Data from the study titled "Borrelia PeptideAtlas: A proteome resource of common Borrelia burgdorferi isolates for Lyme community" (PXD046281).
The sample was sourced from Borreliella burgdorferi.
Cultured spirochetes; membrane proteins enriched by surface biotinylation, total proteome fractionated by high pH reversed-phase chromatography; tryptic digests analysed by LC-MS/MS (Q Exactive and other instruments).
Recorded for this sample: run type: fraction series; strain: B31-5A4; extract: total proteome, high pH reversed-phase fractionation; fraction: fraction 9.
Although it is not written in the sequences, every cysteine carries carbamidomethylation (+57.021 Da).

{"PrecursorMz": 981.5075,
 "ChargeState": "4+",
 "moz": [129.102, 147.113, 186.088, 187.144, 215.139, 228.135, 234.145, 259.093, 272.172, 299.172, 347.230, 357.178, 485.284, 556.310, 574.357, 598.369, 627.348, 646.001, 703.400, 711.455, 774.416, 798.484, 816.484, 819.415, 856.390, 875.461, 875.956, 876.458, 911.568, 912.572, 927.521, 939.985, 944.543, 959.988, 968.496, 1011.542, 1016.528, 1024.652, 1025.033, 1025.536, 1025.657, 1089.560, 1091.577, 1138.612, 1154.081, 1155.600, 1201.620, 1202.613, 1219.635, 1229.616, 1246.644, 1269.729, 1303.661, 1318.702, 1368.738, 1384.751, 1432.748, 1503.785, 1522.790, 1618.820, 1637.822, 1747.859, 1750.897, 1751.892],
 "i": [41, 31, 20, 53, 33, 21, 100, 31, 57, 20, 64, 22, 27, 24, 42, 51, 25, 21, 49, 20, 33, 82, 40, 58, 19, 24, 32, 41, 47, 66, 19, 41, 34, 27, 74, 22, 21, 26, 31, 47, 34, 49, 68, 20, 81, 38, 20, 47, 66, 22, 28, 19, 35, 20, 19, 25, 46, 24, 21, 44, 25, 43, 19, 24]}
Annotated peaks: 147.11 y1 +K, 234.15 y2 +S, 347.23 y3 +I, 574.36 y5 +NI, 703.40 y6 +E, 816.48 y7 +L, 944.54 y8 +Q, 1091.58 y9 +M[Oxidation], 1219.64 y10 +Q, 1318.70 y11 +V, 1432.75 y12 +N, 1503.79 y13 +A, 299.17 b3 +ALN, 556.31 b5 +KE, 627.35 b6 +A, 774.42 b7 +F, 875.46 b8 +T, 1246.64 b11 +KEN, 1522.79 b13 +YL, 1637.82 b14 +D, 819.42 b14^2, 1750.90 b15 +L, 875.96 b15^2, 939.99 b16^2 +Q, 968.50 b17^2 +G, 646.00 b17^3, 1025.03 b18^2 +L, 1089.56 b19^2 +E, 1154.08 b20^2 +E, 129.10 y1-18, 927.52 y8-17, 1201.62 y10-18, 1202.61 y10-17, 1368.74 y12-64, 1229.62 b11-17, 959.99 b17-17^2, 1016.53 b18-17^2, 186.09 int. QG, 228.14 int. LN, 259.09 int. EE, 357.18 int. DLQ, 876.46 b15^2 iso1, 1025.54 b18^2 iso1, 1751.89 b15 iso1
Proposed peptide: ALNKEAFTKENYLDLQGLEEIANVQM[Oxidation]QLENIISK
Reliability: 0.99
Molecular formula: C172H280N44O58S; Theoretical neutral mass: 3922.0034 Da; Backbone bonds with an ion: 26 of 33; Precursor neutral mass: 3922.001 Da